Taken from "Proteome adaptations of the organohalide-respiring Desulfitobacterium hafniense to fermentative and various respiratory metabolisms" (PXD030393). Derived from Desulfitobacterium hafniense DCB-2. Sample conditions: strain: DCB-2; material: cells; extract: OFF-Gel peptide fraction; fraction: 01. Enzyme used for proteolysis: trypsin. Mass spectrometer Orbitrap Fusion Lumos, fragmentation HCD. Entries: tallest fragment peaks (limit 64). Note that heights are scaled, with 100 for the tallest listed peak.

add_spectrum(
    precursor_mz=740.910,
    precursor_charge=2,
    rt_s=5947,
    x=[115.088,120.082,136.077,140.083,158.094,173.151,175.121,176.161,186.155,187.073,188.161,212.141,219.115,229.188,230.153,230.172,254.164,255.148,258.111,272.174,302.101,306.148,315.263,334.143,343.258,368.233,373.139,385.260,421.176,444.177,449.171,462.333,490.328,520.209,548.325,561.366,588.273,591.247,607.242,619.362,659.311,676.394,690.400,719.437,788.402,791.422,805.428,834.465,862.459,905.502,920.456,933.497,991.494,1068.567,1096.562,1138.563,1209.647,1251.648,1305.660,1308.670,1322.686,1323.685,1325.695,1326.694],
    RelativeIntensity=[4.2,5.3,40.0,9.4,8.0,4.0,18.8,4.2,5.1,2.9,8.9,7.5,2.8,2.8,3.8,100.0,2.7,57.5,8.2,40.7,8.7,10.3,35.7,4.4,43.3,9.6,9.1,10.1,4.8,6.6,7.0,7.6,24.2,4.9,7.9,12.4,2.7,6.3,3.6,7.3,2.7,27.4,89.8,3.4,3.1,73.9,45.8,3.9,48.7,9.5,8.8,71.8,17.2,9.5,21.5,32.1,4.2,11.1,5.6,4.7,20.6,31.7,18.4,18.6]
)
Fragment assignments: y1 +R = 175.121, y2 +P = 272.174, y3 +L = 385.260, y4 +Y = 548.325, y5 +A = 619.362, y6 +A = 690.400, y7 +D = 805.428, y8 +D = 920.456, y9 +A = 991.494, y10 +F = 1138.563, b1 +(tmt)-L = 343.258, b2 +F = 490.328, b3 +A = 561.366, b4 +D = 676.394, b5 +D = 791.422, b6 +A = 862.459, b7 +A = 933.497, b8 +Y = 1096.562, b9 +L = 1209.647, y1-17 = 158.094, y2-18 = 254.164, y2-17 = 255.148, y3-17 = 368.233, y7-17 = 788.402, a1 = 315.263, a2 = 462.333, a6 = 834.465, a7 = 905.502, a8 = 1068.567, internal AD = 187.073, internal FA = 219.115, internal DAA = 258.111, internal ADD = 302.101, internal AAY = 306.148, internal FAD = 334.143, internal ADDA = 373.139, internal DAAY = 421.176, internal FADD = 449.171, Imm-F = 120.082, Imm-Y = 136.077, whole tag = 230.172
Plausible peptides:
* (tmt)-LFADDAAYLPR (99%)
Modified residues: a TMT 6/10/11-plex tag on the N-terminus; Monoisotopic mass: 1479.7925 Da; Matched intensity: 83%; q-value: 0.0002; Taxon: Desulfitobacterium hafniense; Precursor neutral mass: 1479.805 Da